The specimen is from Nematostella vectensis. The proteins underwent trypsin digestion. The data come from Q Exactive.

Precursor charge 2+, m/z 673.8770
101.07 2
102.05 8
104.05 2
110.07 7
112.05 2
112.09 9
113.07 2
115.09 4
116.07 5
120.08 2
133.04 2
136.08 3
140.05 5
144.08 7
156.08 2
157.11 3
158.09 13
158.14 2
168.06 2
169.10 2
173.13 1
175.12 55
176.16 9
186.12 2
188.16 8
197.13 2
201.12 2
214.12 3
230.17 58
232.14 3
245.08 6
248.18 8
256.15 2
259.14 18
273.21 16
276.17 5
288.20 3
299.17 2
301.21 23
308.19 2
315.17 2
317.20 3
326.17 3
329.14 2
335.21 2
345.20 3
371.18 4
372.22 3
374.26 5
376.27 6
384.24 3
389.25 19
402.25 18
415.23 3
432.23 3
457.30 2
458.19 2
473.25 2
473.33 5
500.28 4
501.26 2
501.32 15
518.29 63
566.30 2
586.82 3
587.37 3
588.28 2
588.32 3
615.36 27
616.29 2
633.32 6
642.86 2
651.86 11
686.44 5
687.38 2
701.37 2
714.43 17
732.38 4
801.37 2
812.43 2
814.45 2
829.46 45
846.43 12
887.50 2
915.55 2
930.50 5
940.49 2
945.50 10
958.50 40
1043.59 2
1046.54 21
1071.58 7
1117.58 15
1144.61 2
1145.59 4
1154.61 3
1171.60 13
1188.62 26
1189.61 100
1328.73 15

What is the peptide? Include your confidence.
[+229.1629]-ATVNVDEITR
ID confidence: 99%
Could also be: none

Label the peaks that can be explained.
518.29	y4
230.17	intact tag
175.12	y1
829.46	b6
958.50	b7
615.36	b4
301.21	b1
1046.54	y9
389.25	y3
259.14	y2-NH3
402.25	b2
714.43	b5
273.21	a1
501.32	b3
158.09	y1-NH3
846.43	y7
945.50	y8
112.09	imm. R-NH3
102.05	imm. E
1071.58	b8
245.08	int(DE)
633.32	y5
276.17	y2
930.50	a7
473.33	a3
374.26	a2
686.44	a5
732.38	y6
500.28	y4-H2O
214.12	int(VN)
372.22	y3-NH3
384.24	b2-H2O
157.11	y1-H2O
587.37	a4
1043.59	a8
616.29	y5-NH3
501.26	y4-NH3
458.19	int(NVDE)
201.12	int(TV)
315.17	int(TVN)
473.25	y8(2+)
329.14	int(NVD)
186.12	int(VN-CO)
812.43	b6-NH3
940.49	b7-H2O
173.13	int(TV-CO)